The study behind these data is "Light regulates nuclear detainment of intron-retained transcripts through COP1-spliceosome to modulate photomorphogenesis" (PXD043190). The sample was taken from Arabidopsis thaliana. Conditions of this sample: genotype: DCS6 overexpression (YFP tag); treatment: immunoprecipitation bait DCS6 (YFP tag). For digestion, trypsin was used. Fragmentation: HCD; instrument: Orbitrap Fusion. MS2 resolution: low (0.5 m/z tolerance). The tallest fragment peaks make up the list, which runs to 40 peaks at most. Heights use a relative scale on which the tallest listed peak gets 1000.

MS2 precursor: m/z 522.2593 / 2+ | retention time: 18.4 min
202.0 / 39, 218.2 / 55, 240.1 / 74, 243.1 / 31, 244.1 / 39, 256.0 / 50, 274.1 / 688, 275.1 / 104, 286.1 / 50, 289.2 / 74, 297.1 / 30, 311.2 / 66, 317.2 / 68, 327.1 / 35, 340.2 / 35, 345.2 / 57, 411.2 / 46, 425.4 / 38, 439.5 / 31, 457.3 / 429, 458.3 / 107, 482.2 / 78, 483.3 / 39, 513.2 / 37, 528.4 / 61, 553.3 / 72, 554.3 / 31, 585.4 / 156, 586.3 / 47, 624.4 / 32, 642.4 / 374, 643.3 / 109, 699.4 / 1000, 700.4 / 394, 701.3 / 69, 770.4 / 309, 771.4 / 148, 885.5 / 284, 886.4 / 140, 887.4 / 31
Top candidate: SADAGGGAPAAAK
Certainty: 99%
Alternative assignments: none
PTMs: none; Molecular formula: C42H70N14O17; Calculated monoisotopic mass: 1042.5043 Da; Intensity explained: 82%; Specificity: one end was not made by the enzyme; Order taken from the database: S1-A2, P9-A10, A12-K13
Labelled peaks:
218.2 y2
256.0 b3-H2O
274.1 b3
289.2 y3
317.2 a4
327.1 b4-H2O
345.2 b4
457.3 y5
458.3 y5 13C
528.4 y6
585.4 y7
586.3 y7 13C
642.4 y8
643.3 y8 13C
699.4 y9
700.4 y9 13C
770.4 y10
771.4 y10 13C
885.5 y11
886.4 y11 13C